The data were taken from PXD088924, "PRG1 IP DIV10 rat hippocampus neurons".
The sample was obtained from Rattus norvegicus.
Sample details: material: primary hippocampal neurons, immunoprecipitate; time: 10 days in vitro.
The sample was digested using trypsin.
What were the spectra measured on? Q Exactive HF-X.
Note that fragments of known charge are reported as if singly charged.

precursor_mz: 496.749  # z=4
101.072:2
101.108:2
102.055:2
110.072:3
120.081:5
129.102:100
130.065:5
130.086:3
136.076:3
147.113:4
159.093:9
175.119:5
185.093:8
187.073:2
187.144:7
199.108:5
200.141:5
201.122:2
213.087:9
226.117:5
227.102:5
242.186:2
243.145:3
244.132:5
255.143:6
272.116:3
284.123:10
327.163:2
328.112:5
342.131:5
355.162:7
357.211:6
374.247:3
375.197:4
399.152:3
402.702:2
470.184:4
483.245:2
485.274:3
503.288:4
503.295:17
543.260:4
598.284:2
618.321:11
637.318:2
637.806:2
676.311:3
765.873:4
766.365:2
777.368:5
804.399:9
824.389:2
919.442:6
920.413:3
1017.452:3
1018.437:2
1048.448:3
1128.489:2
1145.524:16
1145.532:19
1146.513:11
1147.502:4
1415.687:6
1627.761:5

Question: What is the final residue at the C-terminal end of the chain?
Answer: K (lysine).

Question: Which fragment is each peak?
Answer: y1 +K (147.113), y3 +RA (374.247), y4 +E (503.295), y5 +D (618.321), y6 +W (804.399), y6 2+ (402.702), y7 +D (919.442), y9 +PE (1145.524), y10 2+ +K (637.318), y12 +AA (1415.687), y13 2+ +D (765.873), y14 +P (1627.761), y14 3+ (543.260), b2 +IK (242.186), b3 +D (357.211), y1-H2O (129.102), y1-NH3 (130.086), y2-H2O (200.141), y2-NH3 (201.122), y4-H2O (485.274), y4-H2O 2+ (243.145), y9-NH3 (1128.489), internal PDA (284.123), internal DPD (328.112), internal PED (342.131), internal PDAA (355.162), internal DPDA (399.152), immonium K (101.108), immonium E (102.055), immonium W (159.093)

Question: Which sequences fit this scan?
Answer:
* IKDPDAAKPEDWDERAK (99%)

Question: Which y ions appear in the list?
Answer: y1, y3, y4, y5, y6, y7, y9, y10, y12, y13 and y14.